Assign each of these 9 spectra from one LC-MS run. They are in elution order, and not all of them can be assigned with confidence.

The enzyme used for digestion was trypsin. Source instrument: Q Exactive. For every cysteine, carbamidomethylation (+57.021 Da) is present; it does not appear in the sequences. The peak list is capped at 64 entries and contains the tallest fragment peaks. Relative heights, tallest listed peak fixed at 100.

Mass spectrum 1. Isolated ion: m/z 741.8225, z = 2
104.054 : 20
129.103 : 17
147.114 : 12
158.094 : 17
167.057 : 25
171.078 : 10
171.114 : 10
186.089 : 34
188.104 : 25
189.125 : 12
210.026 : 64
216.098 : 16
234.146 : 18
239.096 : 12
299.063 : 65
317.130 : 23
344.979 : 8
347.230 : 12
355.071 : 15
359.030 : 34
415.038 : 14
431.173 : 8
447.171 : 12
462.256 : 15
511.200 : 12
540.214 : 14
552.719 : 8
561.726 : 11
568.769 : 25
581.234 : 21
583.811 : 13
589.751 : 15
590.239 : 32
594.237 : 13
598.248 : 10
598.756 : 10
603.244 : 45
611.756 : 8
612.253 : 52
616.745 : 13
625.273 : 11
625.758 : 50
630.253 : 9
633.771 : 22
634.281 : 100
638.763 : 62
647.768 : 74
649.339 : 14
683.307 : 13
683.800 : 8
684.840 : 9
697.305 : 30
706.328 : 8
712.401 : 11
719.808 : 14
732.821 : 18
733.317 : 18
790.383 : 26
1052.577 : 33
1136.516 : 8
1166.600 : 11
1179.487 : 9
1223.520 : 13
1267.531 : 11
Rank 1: NTPGAAVEDQTTAVA, carrying a calcium ion in place of two protons (+37.947 Da) at an undetermined site
Posterior probability: 0.40
Labelled peaks: y2-H2O 171.11 | a2 188.10 | y2 189.13 | b2 216.10 | y5 462.26 | p-H2O^2+ 732.82 | p-NH3^2+ 733.32 | y13 1267.53

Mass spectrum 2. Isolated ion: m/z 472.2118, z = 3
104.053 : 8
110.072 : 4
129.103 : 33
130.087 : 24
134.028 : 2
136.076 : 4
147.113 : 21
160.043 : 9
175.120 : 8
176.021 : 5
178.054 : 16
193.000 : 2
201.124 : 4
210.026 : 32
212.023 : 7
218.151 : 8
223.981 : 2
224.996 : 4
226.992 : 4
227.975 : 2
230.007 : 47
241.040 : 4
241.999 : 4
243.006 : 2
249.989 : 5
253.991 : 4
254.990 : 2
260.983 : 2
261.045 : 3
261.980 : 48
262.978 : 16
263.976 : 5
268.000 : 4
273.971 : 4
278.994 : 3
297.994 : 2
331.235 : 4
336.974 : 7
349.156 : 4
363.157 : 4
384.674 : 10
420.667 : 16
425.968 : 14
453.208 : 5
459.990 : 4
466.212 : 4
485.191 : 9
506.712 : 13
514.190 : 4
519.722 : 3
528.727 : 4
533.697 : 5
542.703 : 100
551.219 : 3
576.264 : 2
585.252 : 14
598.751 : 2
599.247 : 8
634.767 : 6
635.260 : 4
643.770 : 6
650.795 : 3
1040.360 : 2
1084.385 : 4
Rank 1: GGMILTNDEDIAK and a calcium ion in place of two protons (+37.947 Da), position not fixed by the fragments
Posterior probability: 0.35
Runners-up: GGMILTNDEDLAK + a calcium ion in place of two protons (+37.947 Da) (site open) (prob. 0.05)
I/L variants: identical fragment masses.
Labelled peaks for the first candidate: immonium M 104.05 | y1-H2O 129.10 | y1-NH3 130.09 | y1 147.11 | y2-NH3 201.12 | y2 218.15 | y3 331.24 | y12^3+ 453.21 | p-H2O^3+ 466.21 | y9-H2O^2+ 519.72 | y9^2+ 528.73 | y10-H2O^2+ 576.26 | y11^2+ 650.80

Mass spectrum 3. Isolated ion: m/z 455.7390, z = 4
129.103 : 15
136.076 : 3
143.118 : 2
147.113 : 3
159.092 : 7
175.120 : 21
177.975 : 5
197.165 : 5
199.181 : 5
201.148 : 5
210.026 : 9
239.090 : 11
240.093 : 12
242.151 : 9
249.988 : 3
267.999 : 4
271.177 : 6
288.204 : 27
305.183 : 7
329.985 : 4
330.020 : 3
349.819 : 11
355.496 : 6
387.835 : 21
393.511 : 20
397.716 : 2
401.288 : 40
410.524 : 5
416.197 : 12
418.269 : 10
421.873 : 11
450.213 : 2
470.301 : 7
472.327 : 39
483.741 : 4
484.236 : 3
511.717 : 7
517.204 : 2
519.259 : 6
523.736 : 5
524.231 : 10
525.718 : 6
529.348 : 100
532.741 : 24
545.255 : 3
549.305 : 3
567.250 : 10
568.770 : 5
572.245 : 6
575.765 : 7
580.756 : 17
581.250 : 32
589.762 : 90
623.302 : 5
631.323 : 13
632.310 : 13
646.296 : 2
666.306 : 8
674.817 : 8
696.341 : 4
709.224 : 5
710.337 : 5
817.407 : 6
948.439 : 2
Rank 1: KLLDQGQAGDNIGALIR and a calcium ion in place of two protons (+37.947 Da), position not fixed by the fragments
Posterior probability: 0.75
Runners-up: KLLDQGQAGDNIGALLR with a calcium ion in place of two protons (+37.947 Da); the site is not settled (prob. 0.15)
I/L variants: identical fragment masses.
Labelled peaks for the first candidate: y1 175.12 | y3^2+ 201.15 | int(IGA) 242.15 | y2-NH3 271.18 | y2 288.20 | y3 401.29 | b4 470.30 | y4 472.33 | y9^2+ 483.74 | y10^2+ 519.26 | b10-H2O^2+ 523.74 | b10-NH3^2+ 524.23 | y5 529.35 | b10^2+ 532.74 | b11-H2O^2+ 580.76 | b11-NH3^2+ 581.25 | b11^2+ 589.76 | b12^2+ 646.30 | b13-NH3^2+ 666.31 | b13^2+ 674.82 | b14^2+ 710.34

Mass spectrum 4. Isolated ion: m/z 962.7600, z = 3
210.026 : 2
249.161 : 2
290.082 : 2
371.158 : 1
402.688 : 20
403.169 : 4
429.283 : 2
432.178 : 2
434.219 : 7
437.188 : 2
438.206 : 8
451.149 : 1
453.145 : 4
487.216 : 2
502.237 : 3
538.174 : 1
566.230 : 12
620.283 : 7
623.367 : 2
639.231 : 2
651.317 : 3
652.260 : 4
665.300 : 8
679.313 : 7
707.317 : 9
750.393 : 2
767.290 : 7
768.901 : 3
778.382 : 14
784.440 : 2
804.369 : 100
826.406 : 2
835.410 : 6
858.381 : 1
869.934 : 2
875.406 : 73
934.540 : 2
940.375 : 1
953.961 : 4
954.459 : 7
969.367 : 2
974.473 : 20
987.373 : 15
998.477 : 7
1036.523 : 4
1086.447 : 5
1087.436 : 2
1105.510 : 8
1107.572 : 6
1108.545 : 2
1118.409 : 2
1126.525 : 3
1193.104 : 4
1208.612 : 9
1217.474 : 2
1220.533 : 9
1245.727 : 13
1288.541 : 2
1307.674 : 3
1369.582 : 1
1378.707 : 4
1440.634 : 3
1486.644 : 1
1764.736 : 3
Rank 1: IYCELVGYGATSDGYDM[Oxidation]VAPSGEGAMR at M+1
Posterior probability: 0.90
Labelled peaks: a2 249.16 | int(CE) 290.08 | int(PSGE) 371.16 | y8^2+ 402.69 | int(CEL) 403.17 | y4 434.22 | b3 437.19 | y9^2+ 438.21 | int(DGYD) 451.15 | int(YCE) 453.15 | int(CELV) 502.24 | b4 566.23 | y6 620.28 | a5 651.32 | b5 679.31 | y7 707.32 | b6 778.38 | y8 804.37 | b7 835.41 | y9-NH3 858.38 | y9 875.41 | y10 974.47 | b8 998.48 | b10 1126.53 | b14 1486.64 | b16 1764.74

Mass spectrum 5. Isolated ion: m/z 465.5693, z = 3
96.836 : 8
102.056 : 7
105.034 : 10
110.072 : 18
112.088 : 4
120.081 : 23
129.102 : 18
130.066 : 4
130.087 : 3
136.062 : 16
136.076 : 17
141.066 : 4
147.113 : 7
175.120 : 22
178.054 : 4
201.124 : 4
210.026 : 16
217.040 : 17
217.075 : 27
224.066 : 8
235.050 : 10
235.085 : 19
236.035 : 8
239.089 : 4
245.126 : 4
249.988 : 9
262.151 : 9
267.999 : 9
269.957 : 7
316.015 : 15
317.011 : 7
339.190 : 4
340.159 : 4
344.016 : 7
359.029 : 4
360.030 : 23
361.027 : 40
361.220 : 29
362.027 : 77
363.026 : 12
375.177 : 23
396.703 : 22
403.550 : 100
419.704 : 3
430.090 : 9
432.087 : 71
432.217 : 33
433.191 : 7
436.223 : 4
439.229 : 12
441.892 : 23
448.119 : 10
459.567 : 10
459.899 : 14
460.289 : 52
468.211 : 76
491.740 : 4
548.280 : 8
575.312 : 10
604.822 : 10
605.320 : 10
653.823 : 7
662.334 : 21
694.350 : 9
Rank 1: ADLLQGALDVVSR with a calcium ion in place of two protons (+37.947 Da); the site is not settled
Posterior probability: 0.90
Labelled peaks: immonium R-NH3 112.09 | y1 175.12 | y2-NH3 245.13 | y2 262.15 | y3 361.22 | y11^3+ 403.55 | y12^3+ 441.89 | p-H2O^3+ 459.57 | p-NH3^3+ 459.90 | y4 460.29 | y9^2+ 491.74 | y10^2+ 548.28 | y11^2+ 604.82 | y11^2+ isotope 605.32 | y12-NH3^2+ 653.82 | y12^2+ 662.33

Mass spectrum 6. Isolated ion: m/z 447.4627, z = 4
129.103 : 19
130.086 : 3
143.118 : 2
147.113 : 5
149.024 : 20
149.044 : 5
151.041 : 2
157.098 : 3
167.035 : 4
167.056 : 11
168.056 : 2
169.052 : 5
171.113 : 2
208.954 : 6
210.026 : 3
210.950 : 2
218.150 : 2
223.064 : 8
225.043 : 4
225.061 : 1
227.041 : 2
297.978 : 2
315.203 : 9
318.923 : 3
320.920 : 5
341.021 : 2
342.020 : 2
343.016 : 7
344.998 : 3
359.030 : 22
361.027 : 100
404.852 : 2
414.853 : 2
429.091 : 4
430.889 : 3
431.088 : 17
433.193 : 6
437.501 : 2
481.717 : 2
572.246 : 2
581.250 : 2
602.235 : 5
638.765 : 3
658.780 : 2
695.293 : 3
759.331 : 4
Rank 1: GVLGALDSNPFTFDPAK + a calcium ion in place of two protons (+37.947 Da) (site open)
Posterior probability: 0.40
Labelled peaks: a2 129.10 | y1-NH3 130.09 | y1 147.11 | b2 157.10 | y2 218.15 | y3 315.20 | y11^2+ 638.77 | y12^2+ 695.29 | y14^2+ 759.33

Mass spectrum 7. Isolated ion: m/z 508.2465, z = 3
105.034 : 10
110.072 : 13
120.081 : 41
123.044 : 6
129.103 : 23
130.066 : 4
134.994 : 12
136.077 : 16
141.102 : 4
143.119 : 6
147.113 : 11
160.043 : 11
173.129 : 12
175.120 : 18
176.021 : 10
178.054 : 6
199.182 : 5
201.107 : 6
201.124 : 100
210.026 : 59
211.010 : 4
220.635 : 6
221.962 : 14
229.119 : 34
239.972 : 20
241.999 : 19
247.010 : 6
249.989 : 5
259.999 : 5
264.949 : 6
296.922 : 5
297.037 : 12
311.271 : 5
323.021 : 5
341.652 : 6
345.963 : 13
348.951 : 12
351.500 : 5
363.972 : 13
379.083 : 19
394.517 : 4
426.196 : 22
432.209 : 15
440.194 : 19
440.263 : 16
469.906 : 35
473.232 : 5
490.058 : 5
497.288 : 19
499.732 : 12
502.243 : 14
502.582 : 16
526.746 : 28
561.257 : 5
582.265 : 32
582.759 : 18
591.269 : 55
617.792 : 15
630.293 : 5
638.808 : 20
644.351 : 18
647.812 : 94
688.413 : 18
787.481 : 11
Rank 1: DLIEALGEFGPAPR plus a calcium ion in place of two protons (+37.947 Da), site not determined
Posterior probability: 0.90
Labelled peaks: immonium F 120.08 | y1 175.12 | a2 201.12 | y4^2+ 220.64 | b2 229.12 | y11^3+ 394.52 | y12^3+ 432.21 | y4 440.26 | y13^3+ 469.91 | y5 497.29 | p-H2O^3+ 502.24 | p-H2O^3+ isotope 502.58 | y10^2+ 526.75 | y11-H2O^2+ 582.27 | y11-NH3^2+ 582.76 | y11^2+ 591.27 | y12-H2O^2+ 638.81 | y6 644.35 | y12^2+ 647.81

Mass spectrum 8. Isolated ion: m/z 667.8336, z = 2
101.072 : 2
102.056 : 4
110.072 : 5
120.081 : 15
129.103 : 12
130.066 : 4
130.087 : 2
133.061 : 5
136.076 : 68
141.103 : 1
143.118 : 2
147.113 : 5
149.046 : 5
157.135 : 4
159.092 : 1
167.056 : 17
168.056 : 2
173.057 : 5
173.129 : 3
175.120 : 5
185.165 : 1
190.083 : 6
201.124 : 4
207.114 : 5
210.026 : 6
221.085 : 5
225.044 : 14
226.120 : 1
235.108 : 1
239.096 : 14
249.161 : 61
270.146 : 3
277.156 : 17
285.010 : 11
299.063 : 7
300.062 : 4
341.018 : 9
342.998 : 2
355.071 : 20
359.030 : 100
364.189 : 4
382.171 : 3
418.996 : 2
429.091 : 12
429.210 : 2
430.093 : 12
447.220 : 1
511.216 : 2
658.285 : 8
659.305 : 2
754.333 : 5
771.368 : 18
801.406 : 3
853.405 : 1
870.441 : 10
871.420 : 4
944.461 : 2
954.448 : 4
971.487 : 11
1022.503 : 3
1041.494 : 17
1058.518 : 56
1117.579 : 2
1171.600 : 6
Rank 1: YLSTVLFEGLGN plus a sodium ion in place of a proton (+21.982 Da), site not determined
Posterior probability: 0.90
Labelled peaks: immonium F 120.08 | y1 133.06 | immonium Y 136.08 | y2-NH3 173.06 | int(LS-CO) 173.13 | y2 190.08 | int(LS) 201.12 | a2 249.16 | b2 277.16 | b3 364.19 | y5 511.22 | y6 658.29 | y7 771.37 | y8-NH3 853.41 | y8 870.44 | y9 971.49 | y10-NH3 1041.49 | y10 1058.52 | y11 1171.60

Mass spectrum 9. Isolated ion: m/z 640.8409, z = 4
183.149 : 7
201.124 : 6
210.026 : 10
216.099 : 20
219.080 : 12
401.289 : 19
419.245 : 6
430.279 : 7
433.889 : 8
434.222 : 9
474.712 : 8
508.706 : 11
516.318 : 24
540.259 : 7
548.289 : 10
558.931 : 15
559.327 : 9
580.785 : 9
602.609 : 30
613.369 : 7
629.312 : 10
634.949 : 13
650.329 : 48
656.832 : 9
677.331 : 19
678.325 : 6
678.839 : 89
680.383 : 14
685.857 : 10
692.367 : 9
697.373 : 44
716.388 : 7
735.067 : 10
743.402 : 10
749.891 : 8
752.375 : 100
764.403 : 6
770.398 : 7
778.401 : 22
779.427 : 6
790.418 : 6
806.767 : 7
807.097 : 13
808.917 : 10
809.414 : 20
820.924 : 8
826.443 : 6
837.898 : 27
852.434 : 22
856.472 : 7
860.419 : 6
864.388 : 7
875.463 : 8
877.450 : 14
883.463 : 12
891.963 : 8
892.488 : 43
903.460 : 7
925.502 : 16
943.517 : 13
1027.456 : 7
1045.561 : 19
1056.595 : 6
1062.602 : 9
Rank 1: VDLKGETLSIFGPWRGEDEALAR at M+1
Posterior probability: 0.90
Labelled peaks: y4 430.28 | y11^3+ 433.89 | y11^3+ isotope 434.22 | y5 559.33 | y11^2+ 650.33 | y12^2+ 678.84 | b7 743.40 | y13^2+ 752.38 | y14^2+ 808.92 | y14^2+ isotope 809.41 | y15^2+ 852.43 | y8 860.42 | b9-H2O 925.50 | b9 943.52 | b10 1056.60